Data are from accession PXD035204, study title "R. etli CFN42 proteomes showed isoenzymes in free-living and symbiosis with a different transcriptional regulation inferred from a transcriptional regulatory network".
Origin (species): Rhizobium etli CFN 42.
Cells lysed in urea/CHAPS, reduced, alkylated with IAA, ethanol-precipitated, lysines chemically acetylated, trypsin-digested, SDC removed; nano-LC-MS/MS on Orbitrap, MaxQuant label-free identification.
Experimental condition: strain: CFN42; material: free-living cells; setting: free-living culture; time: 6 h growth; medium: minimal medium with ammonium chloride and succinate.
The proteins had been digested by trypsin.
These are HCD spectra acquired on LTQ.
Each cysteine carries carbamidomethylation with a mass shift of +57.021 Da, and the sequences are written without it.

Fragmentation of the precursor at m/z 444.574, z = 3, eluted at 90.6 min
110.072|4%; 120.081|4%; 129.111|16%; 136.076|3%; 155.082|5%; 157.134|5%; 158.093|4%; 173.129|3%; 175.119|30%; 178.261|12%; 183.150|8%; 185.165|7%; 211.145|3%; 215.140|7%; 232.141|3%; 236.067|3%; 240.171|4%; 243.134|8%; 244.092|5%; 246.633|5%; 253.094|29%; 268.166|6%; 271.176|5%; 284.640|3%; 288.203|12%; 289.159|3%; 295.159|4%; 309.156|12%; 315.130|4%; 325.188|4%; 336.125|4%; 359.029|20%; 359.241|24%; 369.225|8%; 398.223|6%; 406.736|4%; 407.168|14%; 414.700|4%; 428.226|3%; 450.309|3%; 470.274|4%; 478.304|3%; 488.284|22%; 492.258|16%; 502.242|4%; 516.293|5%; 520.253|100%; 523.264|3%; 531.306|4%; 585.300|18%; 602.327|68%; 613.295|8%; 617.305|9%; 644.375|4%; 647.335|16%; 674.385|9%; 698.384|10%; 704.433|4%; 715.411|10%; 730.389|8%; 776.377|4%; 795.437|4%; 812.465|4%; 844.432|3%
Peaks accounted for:
175.119 → y1
288.203 → y2
359.241 → y3
488.284 → y4
602.327 → y5
715.411 → y6
812.465 → y7
406.736 → y7(2+)
253.094 → b2
407.168 → b4
520.253 → b5
617.305 → b6
309.156 → b6(2+)
730.389 → b7
844.432 → b8
158.093 → y1-NH3
271.176 → y2-NH3
470.274 → y4-H2O
585.300 → y5-NH3
698.384 → y6-NH3
795.437 → y7-NH3
398.223 → y7-NH3(2+)
531.306 → y10-H2O(2+)
502.242 → b5-H2O
492.258 → a5
155.082 → int. PG
183.150 → int. LP-CO
211.145 → int. LP
244.092 → int. NE
268.166 → int. PGL
315.130 → int. NEA
325.188 → int. PLN
478.304 → int. PGLPL
110.072 → H immonium
Best match: DHPGLPLNEAIR (prob. 99%)
Theoretical neutral mass: 1330.6993 Da
Explained intensity: 72%
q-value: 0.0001
Taxon: Rhizobium etli
Neutral mass: 1330.700 Da